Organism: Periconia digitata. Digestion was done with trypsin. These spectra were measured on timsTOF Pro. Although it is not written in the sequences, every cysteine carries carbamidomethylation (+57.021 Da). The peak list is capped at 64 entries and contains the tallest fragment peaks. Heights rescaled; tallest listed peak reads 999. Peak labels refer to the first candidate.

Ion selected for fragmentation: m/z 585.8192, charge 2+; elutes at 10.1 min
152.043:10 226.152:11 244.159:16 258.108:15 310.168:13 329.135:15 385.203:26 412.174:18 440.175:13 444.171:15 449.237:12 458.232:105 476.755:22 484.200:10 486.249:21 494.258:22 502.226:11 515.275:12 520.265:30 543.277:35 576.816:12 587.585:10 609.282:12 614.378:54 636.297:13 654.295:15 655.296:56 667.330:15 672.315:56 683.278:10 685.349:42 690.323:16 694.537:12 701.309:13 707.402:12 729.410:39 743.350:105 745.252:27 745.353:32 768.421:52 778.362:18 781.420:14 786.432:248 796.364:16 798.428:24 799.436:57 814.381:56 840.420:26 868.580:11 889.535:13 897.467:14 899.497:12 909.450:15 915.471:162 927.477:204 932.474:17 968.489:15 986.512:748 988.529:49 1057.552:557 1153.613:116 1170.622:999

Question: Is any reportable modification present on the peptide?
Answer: No modifications to list.

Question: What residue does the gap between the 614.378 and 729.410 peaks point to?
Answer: The separation is 115.032, consistent with aspartate (D) at residue mass 115.027.

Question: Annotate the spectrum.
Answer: 614.378 y5; 729.410 y6; 786.432 y7; 915.471 y8; 458.232 y8++; 986.512 y9; 1057.552 y10; 385.203 b4; 685.349 b7; 798.428 b8; 927.477 b9; 226.152 y2-H2O; 768.421 y7-H2O; 897.467 y8-H2O; 449.237 y8-H2O++; 968.489 y9-H2O; 520.265 y10-H2O++; 667.330 b7-H2O; 781.420 b8-NH3; 909.450 b9-H2O; 576.816 p-H2O++; 258.108 internal AEG

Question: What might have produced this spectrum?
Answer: IAAEGDKIEPK
ID confidence: near certain, 99%
Also possible: none close

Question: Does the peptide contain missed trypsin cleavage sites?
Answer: 1, after K7.

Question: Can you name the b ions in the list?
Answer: b4, b7, b8 and b9.

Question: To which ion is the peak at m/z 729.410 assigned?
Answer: Identity of m/z 729.410: y6 - the last 6 residues (DKIEPK), charge 1+.

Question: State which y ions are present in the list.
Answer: y5, y6, y7, y8, y9 and y10.